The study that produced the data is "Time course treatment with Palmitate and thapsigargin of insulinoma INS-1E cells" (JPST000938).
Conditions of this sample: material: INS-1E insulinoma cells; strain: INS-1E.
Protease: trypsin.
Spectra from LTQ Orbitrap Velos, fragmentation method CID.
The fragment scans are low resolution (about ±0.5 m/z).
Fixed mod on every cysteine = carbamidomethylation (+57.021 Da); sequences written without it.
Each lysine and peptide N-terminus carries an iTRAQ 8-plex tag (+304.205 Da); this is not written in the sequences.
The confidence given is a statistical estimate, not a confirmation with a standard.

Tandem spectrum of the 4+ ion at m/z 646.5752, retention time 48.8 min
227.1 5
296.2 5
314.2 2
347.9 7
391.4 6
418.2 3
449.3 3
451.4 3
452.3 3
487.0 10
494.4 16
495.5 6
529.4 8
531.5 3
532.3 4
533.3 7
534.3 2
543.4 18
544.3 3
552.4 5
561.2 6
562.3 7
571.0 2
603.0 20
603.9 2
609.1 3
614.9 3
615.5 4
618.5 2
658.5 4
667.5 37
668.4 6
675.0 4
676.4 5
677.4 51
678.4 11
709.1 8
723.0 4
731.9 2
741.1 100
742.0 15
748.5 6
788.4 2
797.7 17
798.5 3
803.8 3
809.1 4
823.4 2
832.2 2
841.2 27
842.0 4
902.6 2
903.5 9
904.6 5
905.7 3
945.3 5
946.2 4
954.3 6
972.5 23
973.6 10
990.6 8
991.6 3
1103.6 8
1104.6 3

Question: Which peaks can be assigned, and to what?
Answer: b2+ at 449.3 | y9+++ at 494.4 | y6++ at 529.4 | b8-H2O++ at 543.4 | b8++ at 552.4 | b3+ at 562.3 | y7++ at 603.0 | y8++ at 667.5 | y3-H2O+ at 676.4 | b4+ at 677.4 | b4+ isotope at 678.4 | y9++ at 741.1 | y10++ at 797.7 | y11++ at 841.2 | b6+ at 903.5 | b6+ isotope at 904.6 | b7-H2O+ at 972.5 | b7-H2O+ isotope at 973.6 | b7+ at 990.6 | b7+ isotope at 991.6 | b8+ at 1103.6 | b8+ isotope at 1104.6

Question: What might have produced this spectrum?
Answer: GSLDPESIFEM(+15.99)M(+15.99)ESSKR (prob. 0.99)

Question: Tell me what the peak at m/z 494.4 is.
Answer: For m/z 494.4, the assignment is y9+++: the last 9 residues (FEMMESSKR), charge 3+.

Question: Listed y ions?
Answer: y6, y7, y8, y9, y10 and y11.

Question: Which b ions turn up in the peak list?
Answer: b2, b3, b4, b6, b7 and b8.

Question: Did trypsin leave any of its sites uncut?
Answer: 1, on the C-terminal side of K16.